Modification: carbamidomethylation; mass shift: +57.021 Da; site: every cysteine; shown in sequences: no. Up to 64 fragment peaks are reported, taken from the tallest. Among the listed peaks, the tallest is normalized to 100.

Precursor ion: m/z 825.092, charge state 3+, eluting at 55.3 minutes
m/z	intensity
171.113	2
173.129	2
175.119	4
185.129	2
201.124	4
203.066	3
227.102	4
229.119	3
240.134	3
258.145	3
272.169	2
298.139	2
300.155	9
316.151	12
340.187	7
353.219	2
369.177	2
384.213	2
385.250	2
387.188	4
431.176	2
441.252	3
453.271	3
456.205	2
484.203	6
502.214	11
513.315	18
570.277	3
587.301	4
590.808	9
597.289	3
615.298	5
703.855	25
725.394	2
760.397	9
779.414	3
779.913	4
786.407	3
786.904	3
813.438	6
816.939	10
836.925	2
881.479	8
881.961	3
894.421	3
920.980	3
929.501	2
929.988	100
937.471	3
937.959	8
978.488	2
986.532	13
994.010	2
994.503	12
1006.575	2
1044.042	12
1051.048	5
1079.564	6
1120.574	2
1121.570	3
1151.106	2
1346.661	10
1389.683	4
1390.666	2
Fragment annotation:
175.119	y1
272.169	y2
513.315	y5
725.394	y7
441.252	y8(2+)
590.808	y11(2+)
703.855	y13(2+)
760.397	y14(2+)
816.939	y15(2+)
929.988	y17(2+)
986.532	y18(2+)
1044.042	y19(2+)
1079.564	y20(2+)
203.066	b2
316.151	b3
387.188	b4
502.214	b5
615.298	b6
1389.683	y13-17
920.980	y17-18(2+)
298.139	b3-18
369.177	b4-18
484.203	b5-18
597.289	b6-18
587.301	a6
171.113	int. GL
185.129	int. LA
201.124	int. DL-28
227.102	int. PE
229.119	int. DL
300.155	int. DLA
340.187	int. LPE
453.271	int. LPEL
Candidate: SDLADLPELLPEPSDRPDAGLPR - firm
Modifications: none
Chemical formula: C107H173N29O38
Calculated monoisotopic mass: 2472.2496 Da
Bonds covered: 14 of 22
Protein's organism: Frankia alni
Neutral mass: 2472.254 Da
Stretches of unproven order: S1-D2, P7-E8, P11-E12, P13-D15, P17-D18, A19-L21

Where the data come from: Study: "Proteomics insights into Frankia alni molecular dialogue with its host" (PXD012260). The origin of the sample is Frankia alni ACN14a. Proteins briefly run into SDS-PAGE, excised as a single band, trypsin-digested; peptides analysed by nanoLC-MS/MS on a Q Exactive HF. Experimental condition: strain: ACN14a. Protease: trypsin.